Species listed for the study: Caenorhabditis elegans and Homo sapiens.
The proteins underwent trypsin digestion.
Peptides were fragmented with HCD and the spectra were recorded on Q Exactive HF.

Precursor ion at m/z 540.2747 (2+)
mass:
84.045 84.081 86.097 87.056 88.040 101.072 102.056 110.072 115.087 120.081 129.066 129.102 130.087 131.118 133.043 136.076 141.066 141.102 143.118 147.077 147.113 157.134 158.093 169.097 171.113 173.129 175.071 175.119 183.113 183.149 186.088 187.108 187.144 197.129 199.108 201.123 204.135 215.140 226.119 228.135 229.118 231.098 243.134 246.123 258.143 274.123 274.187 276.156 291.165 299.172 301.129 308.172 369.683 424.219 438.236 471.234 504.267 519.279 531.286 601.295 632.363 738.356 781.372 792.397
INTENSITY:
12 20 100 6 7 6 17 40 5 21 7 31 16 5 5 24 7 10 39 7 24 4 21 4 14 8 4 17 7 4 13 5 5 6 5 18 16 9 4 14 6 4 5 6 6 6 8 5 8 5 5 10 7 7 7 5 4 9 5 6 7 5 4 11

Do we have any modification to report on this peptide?
None to report.

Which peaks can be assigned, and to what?
y1 147.113, y2 204.135, y4 424.219, y7 781.372, b2 186.088, b3 299.172, y1-H2O 129.102, y1-NH3 130.087, y2-NH3 187.108, a1 87.056, a2 158.093, immonium E-H2O 84.045, immonium K-NH3 84.081, immonium L/I 86.097, immonium E 102.056, immonium Y 136.076

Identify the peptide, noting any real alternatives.
* NALEEVGYGK	high, 85%
* SSIC(cam)IGSVEK	very low, 10%

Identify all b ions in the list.
b2 and b3.

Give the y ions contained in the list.
y1, y2, y4 and y7.